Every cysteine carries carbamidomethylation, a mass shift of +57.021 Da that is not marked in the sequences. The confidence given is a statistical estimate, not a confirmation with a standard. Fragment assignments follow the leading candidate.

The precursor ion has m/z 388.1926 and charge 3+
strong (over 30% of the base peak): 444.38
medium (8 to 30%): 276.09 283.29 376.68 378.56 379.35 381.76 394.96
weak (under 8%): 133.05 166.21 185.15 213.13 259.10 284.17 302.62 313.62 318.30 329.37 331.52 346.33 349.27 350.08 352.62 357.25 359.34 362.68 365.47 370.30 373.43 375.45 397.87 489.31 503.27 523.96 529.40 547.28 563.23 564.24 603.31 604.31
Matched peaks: y7^2+ 394.96; y8^2+ 444.38; b2 276.09; b3-18 357.25
Top hit: DCVAIASDRR
Confidence in the match: 0.99
PTMs: only the fixed ones | Molecular formula: C45H79N17O17S | Precursor error: -0.1 ppm | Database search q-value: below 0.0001 | Measured neutral mass: 1161.556 Da

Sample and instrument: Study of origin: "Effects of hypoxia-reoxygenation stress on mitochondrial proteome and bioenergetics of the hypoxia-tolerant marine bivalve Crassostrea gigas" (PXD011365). Organism of origin: Magallana gigas. Conditions of this sample: material: gill mitochondria; extract: phosphoprotein-enriched mitochondrial proteins. Digest: trypsin. MS2 resolution: low (0.5 m/z tolerance).